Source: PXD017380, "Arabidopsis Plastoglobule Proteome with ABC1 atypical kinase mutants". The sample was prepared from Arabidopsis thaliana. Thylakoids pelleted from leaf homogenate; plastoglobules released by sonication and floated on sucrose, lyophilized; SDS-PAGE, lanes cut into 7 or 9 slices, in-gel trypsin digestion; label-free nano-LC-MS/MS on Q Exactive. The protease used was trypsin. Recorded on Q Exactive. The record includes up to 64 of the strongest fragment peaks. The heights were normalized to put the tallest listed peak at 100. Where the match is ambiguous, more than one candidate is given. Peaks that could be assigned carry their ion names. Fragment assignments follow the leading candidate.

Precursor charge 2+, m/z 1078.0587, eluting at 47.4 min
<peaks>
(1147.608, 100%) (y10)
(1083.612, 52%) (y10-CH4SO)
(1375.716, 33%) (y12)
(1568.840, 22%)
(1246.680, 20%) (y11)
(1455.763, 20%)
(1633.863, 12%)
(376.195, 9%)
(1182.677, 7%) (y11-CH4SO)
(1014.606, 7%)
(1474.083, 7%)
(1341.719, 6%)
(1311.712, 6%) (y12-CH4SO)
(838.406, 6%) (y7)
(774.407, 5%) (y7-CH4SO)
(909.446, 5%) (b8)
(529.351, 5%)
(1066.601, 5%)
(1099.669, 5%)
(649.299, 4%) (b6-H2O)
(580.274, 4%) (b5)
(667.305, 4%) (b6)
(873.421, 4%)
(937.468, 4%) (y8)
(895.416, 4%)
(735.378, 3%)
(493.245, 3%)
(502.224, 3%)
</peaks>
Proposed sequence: DFLFGSLEVPLVNM(ox)ETSLK [very likely, 90%]
Elemental formula: C98H155N21O31S
Precursor mass error: +5.1 ppm
Bonds covered: 7 of 18
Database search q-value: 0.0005
Protein's organism: Arabidopsis thaliana
Precursor neutral mass: 2154.103 Da
Order taken from the database: D1-G5, P10-L11, N13-K19